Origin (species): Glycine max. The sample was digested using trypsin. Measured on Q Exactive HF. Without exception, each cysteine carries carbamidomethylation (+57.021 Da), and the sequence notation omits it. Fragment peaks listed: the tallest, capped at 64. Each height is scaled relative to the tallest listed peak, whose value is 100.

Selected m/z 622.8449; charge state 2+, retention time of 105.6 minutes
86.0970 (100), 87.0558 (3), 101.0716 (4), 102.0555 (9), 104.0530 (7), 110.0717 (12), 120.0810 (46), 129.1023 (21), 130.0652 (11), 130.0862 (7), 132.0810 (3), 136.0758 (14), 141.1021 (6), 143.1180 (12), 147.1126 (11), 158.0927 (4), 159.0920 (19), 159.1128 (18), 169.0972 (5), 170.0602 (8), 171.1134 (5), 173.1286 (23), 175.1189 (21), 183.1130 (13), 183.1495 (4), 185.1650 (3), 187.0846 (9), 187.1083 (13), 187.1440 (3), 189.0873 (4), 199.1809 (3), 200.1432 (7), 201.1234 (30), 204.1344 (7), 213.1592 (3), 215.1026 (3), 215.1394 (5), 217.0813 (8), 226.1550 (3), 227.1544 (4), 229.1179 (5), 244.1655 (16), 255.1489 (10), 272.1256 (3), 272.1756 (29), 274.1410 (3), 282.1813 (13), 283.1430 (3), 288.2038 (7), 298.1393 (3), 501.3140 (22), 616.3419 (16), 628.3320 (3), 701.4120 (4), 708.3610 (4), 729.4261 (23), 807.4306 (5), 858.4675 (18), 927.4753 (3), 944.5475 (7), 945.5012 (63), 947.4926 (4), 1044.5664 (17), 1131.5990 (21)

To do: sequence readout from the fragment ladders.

The uncharged mass of the precursor at m/z 622.8449 (2+) is 1243.675 Da.

Beginning at water plus a proton (19.018), read the y ions from the C-terminus:
y1 175.1189: +156.1011 = R
y2 288.2038: +113.0849 = L/I
y4 501.3140: +213.1102 = possibly G + R, or N + V (order not shown)
y5 616.3419: +115.0279 = D
y6 729.4261: +113.0842 = L/I
y7 858.4675: +129.0414 = E
y8 945.5012: +87.0337 = S
y9 1044.5664: +99.0652 = V
y10 1131.5990: +87.0326 = S
The whole peptide (MH+) lies 113.08 above the last y ion, matching L/I

Partial sequence: LSVSELD[213.1102]LR. L is written for L/I.

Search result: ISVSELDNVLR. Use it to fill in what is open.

213.1102 = NV (calculated 213.111)
Peptide mass: 1243.677 Da (calculated).

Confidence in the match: 0.99
Fragment ions:
175.1189  y(1)
288.2038  y(2)
501.3140  y(4)
616.3419  y(5)
729.4261  y(6)
858.4675  y(7)
945.5012  y(8)
1044.5664  y(9)
1131.5990  y(10)
201.1234  b(2)
158.0927  y(1)-NH3
183.1130  b(2)-H2O
282.1813  b(3)-H2O
173.1286  a(2)
159.1128  int. SV-CO
169.0972  int. SV-H2O
185.1650  int. VL-CO
187.1083  int. SV
189.0873  int. SE-CO
213.1592  int. VL
217.0813  int. SE
229.1179  int. LD
274.1410  int. SVS
86.0970  immonium L/I
87.0558  immonium N
102.0555  immonium E